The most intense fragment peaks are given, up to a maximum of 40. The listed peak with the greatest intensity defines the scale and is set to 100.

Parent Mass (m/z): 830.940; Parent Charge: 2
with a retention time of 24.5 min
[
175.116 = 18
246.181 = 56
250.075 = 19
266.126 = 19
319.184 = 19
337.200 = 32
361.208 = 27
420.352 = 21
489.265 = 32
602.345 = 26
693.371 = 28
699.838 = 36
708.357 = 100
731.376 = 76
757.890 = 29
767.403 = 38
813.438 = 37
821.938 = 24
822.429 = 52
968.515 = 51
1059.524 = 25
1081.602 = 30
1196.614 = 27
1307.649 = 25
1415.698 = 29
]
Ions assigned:
m/z 246.181: y2 +VK
m/z 361.208: y3 +D
m/z 489.265: y4 +Q
m/z 602.345: y5 +L
m/z 968.515: y8 +HTQ
m/z 1081.602: y9 +I
m/z 1196.614: y10 +D
m/z 731.376: y12^2 +HQ
m/z 337.200: b3 +KAH
m/z 693.371: b6 +QDI
m/z 1059.524: b9 +HTQ
m/z 1415.698: b12 +LQD
m/z 708.357: b12^2
m/z 757.890: b13^2 +V
m/z 813.438: y7-H2O
m/z 1307.649: y11-NH3
m/z 319.184: b3-H2O
m/z 699.838: b12-NH3^2
m/z 821.938: precursor-H2O^2
m/z 822.429: precursor-NH3^2
m/z 266.126: int. HQ
Hits:
- KAHQDIHTQLQDVK (prob. 99%)
Chemical formula: C71H117N23O23
Theoretical neutral mass: 1659.8693 Da
Matched intensity: 89%
Bond coverage: 10 of 13
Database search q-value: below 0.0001
Residues the ladder does not order: K1-A2, H7-Q9

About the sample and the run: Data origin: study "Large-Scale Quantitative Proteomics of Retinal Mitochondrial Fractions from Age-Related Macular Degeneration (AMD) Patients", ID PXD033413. The sample is from Homo sapiens. For digestion, trypsin was used. Note that the instrument was Orbitrap Fusion Lumos.